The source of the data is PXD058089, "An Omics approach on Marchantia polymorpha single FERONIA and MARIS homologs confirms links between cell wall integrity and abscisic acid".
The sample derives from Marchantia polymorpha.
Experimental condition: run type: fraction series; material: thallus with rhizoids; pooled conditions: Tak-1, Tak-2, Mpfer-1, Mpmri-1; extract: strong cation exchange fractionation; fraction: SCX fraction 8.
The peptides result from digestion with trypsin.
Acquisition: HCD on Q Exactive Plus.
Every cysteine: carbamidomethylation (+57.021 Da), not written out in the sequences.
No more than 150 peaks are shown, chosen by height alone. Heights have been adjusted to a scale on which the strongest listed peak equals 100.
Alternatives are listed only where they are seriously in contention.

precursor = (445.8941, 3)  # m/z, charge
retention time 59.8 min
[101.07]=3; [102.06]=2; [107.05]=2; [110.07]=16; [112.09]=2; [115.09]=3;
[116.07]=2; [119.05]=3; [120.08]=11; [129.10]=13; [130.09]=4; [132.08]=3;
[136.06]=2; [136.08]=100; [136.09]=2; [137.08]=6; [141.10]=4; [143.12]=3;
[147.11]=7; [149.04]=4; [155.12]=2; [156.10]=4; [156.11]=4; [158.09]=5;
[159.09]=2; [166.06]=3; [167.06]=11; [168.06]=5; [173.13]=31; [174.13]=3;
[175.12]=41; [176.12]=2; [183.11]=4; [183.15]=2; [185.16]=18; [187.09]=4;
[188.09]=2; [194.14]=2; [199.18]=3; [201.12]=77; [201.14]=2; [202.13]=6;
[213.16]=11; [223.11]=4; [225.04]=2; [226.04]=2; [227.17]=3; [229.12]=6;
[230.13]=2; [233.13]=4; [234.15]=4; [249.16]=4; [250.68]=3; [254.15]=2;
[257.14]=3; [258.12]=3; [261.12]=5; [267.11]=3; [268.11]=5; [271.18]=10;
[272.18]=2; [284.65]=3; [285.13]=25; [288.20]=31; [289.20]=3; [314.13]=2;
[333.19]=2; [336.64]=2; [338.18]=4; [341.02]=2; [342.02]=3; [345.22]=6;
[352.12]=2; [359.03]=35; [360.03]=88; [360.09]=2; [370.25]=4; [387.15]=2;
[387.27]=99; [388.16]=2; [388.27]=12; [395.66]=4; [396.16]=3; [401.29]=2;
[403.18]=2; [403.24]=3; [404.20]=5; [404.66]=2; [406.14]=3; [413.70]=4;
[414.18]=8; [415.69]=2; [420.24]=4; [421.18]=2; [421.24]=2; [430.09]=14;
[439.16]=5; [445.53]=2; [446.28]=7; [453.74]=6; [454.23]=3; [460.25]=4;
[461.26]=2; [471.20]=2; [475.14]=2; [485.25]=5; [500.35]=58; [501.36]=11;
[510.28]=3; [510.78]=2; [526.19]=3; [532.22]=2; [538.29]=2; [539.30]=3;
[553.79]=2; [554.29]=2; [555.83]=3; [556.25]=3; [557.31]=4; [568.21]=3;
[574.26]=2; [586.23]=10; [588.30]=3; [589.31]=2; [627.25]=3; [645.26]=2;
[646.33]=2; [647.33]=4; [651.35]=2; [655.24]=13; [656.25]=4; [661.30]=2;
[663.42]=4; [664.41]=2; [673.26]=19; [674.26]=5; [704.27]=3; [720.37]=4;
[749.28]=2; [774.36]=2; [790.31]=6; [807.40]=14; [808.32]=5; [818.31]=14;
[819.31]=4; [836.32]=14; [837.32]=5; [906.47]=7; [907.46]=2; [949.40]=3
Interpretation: FHEGDSYIVLR, probability 0.99
Modifications: none; Chemical formula: C61H90N16O18; Mass error: -1.1 ppm; Matched intensity: 50%; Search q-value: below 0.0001; Order not shown by the fragments: F1-H2
Interpreted peaks: 102.06 imm E, 110.07 imm H, 112.09 imm R-NH3, 120.08 imm F, 136.08 imm Y, 137.08 imm Y isotope, 158.09 y1-NH3, 175.12 y1, 176.12 y1 isotope, 185.16 internal IV-CO, 194.14 y3++, 213.16 internal IV, 250.68 y4++, 257.14 a2, 267.11 internal HE, 271.18 y2-NH3, 272.18 y2-NH3 isotope, 285.13 b2, 288.20 y2, 289.20 y2 isotope, 370.25 y3-NH3, 387.27 y3, 388.27 y3 isotope, 414.18 b3, 439.16 internal HEGD, 471.20 b4, 500.35 y4, 501.36 y4 isotope, 568.21 b5-H2O, 586.23 b5, 645.26 a6, 655.24 b6-H2O, 656.25 b6-H2O isotope, 663.42 y5, 673.26 b6, 674.26 b6 isotope, 808.32 a7, 818.31 b7-H2O, 819.31 b7-H2O isotope, 836.32 b7, 837.32 b7 isotope, 949.40 b8
Likely co-fragmented peptide: DLSLVSYHSVSK (3+), giving 147.11 y1, 229.12 b2, 234.15 y2, 420.24 y4, 720.37 y6, 807.40 y7, 906.47 y8